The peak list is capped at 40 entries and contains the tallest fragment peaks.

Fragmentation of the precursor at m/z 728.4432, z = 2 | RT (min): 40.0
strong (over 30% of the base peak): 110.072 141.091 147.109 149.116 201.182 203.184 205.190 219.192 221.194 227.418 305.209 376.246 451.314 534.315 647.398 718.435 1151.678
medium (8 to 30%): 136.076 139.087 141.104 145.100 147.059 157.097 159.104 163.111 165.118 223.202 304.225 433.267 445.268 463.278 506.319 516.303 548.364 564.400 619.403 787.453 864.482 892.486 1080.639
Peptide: [iTRAQ8plex]-ASALAC[Propionamide]LK[iTRAQ8plex] (confidence 90%)
Molecular formula: C50[13C]14H114N16[15N]2O17S
Precursor mass error: -1.5 ppm
Matched intensity: 36%
Bonds covered: 7 of 7
Ion assignments: 305.21 (intact tag) | 376.25 (b1) | 445.27 (b2-H2O) | 451.31 (y1) | 463.28 (b2) | 506.32 (a3) | 516.30 (b3-H2O) | 534.32 (b3) | 564.40 (y2) | 619.40 (a4) | 647.40 (b4) | 718.44 (b5) | 864.48 (a6) | 892.49 (b6) | 1080.64 (y7)

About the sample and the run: Sample organism: Capra hircus. Sample details: strain: Anhui white goat; material: ovary; itraq mix: prepubertal and pubertal ovaries. Digest: trypsin. The instrument in this experiment was Q Exactive HF.